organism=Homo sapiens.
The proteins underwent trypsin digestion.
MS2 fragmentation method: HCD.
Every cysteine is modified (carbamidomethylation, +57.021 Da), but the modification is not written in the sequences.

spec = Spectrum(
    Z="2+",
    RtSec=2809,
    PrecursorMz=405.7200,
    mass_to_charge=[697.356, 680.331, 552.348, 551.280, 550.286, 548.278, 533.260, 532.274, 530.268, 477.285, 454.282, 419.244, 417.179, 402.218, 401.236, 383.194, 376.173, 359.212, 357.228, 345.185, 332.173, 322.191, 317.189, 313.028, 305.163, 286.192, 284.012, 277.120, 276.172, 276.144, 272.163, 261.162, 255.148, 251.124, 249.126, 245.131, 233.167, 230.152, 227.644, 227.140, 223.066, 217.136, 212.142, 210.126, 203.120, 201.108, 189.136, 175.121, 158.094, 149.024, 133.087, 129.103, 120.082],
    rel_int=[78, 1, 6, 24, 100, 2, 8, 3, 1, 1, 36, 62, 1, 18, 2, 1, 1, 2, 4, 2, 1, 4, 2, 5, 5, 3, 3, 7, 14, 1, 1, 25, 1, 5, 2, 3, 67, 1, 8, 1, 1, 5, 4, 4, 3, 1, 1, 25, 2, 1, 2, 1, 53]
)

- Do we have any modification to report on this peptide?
  Negative.

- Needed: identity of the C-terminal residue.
  Residue: arginine (R).

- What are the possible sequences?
  IFMPFR [fairly confident]

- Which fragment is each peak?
  Imm-F (120.082) | y1-NH3 (158.094) | y1 (175.121) | int. PF-CO (217.136) | a2 (233.167) | int. PF (245.131) | b2 (261.162) | y2-NH3 (305.163) | y2 (322.191) | int. FMP (376.173) | y3-H2O (401.236) | y3-NH3 (402.218) | y3 (419.244) | y4-H2O (532.274) | y4-NH3 (533.260) | y4 (550.286) | y5-NH3 (680.331) | y5 (697.356)

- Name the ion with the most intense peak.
  For m/z 550.286, the assignment is y4: the last 4 residues (MPFR), charge 1+.

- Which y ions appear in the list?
  y1, y2, y3, y4 and y5.